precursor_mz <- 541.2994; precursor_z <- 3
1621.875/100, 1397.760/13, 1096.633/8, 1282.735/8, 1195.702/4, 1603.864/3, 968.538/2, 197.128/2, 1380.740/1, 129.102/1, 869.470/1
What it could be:
  (pyro)-QIDSVKVWPRRPTG, probability 90%
Mods: cyclisation to pyroglutamate on the N-terminus; Chemical formula: C73H116N22O20; Calculated mass: 1620.8736 Da; Intensity explained: 97%; Protein: Alpha-2-HS-glycoprotein (AHSG, P12763); Residues: 62-75; Taxon: Bos taurus; Neutral mass: 1620.876 Da; Stretches of unproven order: Q1-I2, W8-G14
Labelled peaks: prec = 1621.88, y(12) = 1397.76, y(9) = 1096.63, y(11) = 1282.74, y(10) = 1195.70, y(8) = 968.54, a(2) = 197.13, y(12)-NH3 = 1380.74, y(7) = 869.47

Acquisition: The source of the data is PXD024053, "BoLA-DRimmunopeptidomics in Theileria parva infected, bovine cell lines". The sample originates from Bos taurus. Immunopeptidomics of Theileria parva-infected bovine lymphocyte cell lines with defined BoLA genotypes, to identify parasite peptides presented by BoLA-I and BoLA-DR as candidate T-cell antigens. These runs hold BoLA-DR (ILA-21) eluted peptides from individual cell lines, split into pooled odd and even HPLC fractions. The workflow contained no protease digestion step.